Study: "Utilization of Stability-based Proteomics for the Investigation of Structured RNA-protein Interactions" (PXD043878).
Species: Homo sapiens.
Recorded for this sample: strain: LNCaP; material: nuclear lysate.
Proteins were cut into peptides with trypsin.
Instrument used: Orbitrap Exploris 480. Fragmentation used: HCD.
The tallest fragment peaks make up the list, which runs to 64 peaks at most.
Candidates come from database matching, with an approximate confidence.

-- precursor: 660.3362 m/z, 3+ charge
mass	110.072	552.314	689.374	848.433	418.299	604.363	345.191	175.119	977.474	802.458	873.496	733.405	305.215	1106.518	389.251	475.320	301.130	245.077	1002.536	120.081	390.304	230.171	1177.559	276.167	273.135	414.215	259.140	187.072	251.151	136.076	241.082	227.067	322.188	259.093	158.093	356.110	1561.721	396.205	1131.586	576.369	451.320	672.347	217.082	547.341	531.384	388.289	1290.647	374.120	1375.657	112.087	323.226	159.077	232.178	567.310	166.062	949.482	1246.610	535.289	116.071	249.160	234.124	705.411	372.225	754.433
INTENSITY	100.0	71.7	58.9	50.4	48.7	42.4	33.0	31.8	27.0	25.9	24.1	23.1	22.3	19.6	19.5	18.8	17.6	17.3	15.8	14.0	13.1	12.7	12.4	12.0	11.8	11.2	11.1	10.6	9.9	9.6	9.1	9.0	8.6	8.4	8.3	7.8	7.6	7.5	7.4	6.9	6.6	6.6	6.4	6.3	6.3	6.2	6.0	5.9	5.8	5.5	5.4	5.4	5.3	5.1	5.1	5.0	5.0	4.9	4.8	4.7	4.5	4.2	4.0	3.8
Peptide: [+304.2071]-LGEEDEEALHYLTR, probability 99%
Modifications: a TMTpro tag on the N-terminus
Formula: C80[13C]7H136N20[15N]2O30
Intensity explained: 90%
Protein match: Protein SET (SET, Q01105)
Location: 109-122
Observed mass: 1977.987 Da
Residues whose order the peaks leave open: none
Peaks accounted for: 175.119 = y1 | 276.167 = y2 | 389.251 = y3 | 552.314 = y4 | 689.374 = y5 | 345.191 = y5^2 | 802.458 = y6 | 873.496 = y7 | 1002.536 = y8 | 1131.586 = y9 | 1246.610 = y10 | 1375.657 = y11 | 1561.721 = y13 | 418.299 = b1 | 475.320 = b2 | 604.363 = b3 | 733.405 = b4 | 848.433 = b5 | 977.474 = b6 | 1106.518 = b7 | 1177.559 = b8 | 1290.647 = b9 | 158.093 = y1-NH3 | 259.140 = y2-NH3 | 372.225 = y3-NH3 | 535.289 = y4-NH3 | 672.347 = y5-NH3 | 390.304 = a1 | 576.369 = a3 | 705.411 = a4 | 949.482 = a6 | 159.077 = internal GE-CO | 187.072 = internal GE | 217.082 = internal ED-CO | 227.067 = internal ED-H2O | 241.082 = internal EE-H2O | 245.077 = internal ED | 251.151 = internal LH | 259.093 = internal EE | 273.135 = internal HY-CO | 301.130 = internal HY | 322.188 = internal ALH | 356.110 = internal EED-H2O | 374.120 = internal EED | 414.215 = internal LHY | 110.072 = imm(H) | 112.087 = imm(R-NH3) | 136.076 = imm(Y) | 305.215 = tag ion